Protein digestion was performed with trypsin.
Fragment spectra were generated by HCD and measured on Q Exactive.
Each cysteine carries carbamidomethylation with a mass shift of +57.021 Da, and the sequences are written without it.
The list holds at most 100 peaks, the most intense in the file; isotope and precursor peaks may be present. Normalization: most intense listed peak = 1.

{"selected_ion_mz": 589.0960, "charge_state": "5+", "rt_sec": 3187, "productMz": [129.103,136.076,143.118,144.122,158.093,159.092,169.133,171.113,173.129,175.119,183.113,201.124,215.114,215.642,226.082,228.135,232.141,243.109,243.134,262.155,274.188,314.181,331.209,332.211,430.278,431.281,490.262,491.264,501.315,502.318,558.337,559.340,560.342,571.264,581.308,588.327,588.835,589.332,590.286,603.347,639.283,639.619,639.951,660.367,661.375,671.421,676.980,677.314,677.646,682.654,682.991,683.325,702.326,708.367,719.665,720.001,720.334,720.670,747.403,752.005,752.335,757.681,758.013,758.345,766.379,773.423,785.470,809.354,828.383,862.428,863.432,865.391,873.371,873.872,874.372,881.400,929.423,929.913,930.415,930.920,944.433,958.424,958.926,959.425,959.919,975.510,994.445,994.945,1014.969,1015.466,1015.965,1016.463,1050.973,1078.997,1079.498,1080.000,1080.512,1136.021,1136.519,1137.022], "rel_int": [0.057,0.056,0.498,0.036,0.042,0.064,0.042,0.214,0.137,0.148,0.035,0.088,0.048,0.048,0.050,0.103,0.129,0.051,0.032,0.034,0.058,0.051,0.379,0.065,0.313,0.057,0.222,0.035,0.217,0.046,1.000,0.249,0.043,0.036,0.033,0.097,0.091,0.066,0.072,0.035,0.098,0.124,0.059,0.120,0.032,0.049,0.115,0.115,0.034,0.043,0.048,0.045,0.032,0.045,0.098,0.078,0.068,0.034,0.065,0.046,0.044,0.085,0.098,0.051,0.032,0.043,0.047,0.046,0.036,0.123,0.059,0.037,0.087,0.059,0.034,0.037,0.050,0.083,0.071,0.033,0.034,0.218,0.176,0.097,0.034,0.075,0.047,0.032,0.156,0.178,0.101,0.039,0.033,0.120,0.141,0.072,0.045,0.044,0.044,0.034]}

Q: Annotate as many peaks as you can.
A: y6 558.337, a2 143.118, y3 331.209, y4 430.278, y6 13C 559.340, b16^2 958.424, y5 501.315, b2 171.113, b17^2 13C 1015.466, b16^2 13C 958.926, b17^2 1014.969, y1 175.119, b18^2 13C 1079.498, y2 232.141, b16^3 13C 639.619, b18^2 1078.997, b17^3 676.980, b17^3 13C 677.314, int. NL 228.135, b17^2 13C2 1015.965, b16^3 639.283, b18^3 719.665, b19^3 13C 758.013, b16^2 13C2 959.425, b19^3 757.681, b18^3 13C 720.001, b18^2 13C2 1080.000, b18^3 13C2 720.334, y3 13C 332.211, imm. W 159.092, b16^3 13C2 639.951, y4 13C 431.281, int. QN 243.109, y3-17 314.181, b19^3 13C2 758.345, y7 671.421, y4^2 215.642, y2-17 215.114, y8 785.470, y5 13C 502.318, b19^2 13C 1136.519, b19^2 1136.021, y6 13C2 560.342, y1-17 158.093, b17^2 13C3 1016.463, b8 881.400, b14^2 828.383, a2 13C 144.122, b17^3 13C2 677.646, b16^2 13C3 959.919, b19^2 13C2 1137.022, b18^3 13C3 720.670, b7 766.379, int. LE 243.134

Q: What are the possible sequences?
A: GLEN(deam)TLHDAKHWHDMELQNLGAVVGR
Reliability: 0.90

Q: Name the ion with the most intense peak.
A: The signal at m/z 558.337 is annotated y6: the last 6 residues (GAVVGR), charge 1+.